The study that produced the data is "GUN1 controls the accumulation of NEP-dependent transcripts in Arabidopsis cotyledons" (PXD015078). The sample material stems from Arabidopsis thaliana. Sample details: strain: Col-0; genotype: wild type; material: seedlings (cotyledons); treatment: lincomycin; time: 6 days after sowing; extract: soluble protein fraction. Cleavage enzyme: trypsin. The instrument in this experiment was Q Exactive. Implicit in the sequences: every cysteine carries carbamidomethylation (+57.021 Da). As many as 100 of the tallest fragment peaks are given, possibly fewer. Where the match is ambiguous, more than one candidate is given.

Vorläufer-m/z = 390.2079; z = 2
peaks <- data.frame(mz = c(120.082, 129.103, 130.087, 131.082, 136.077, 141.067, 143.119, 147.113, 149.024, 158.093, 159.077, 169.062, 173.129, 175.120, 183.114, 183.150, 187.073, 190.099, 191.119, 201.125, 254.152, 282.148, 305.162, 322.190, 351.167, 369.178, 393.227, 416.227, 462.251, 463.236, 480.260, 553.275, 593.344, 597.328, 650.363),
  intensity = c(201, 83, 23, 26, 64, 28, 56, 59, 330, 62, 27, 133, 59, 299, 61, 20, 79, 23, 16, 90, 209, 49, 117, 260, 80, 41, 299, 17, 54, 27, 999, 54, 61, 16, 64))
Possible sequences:
1. EGISAFR - 99%
Mods: none | Molecular formula: C34H54N10O11 | Precursor mass error: +5.0 ppm | Intensity explained: 73% | Backbone bonds with an ion: 6 of 6 | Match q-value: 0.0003
Peak annotations: immonium F = 120.082 | y1-NH3+ = 158.093 | a2+ = 159.077 | b2-H2O+ = 169.062 | internal IS-CO = 173.129 | y1+ = 175.120 | internal IS-H2O = 183.114 | b2+ = 187.073 | internal IS = 201.125 | b3-H2O+ = 282.148 | y2-NH3+ = 305.162 | y2+ = 322.190 | b4-H2O+ = 369.178 | y3+ = 393.227 | y4-H2O+ = 462.251 | y4-NH3+ = 463.236 | y4+ = 480.260 | y5+ = 593.344 | y6+ = 650.363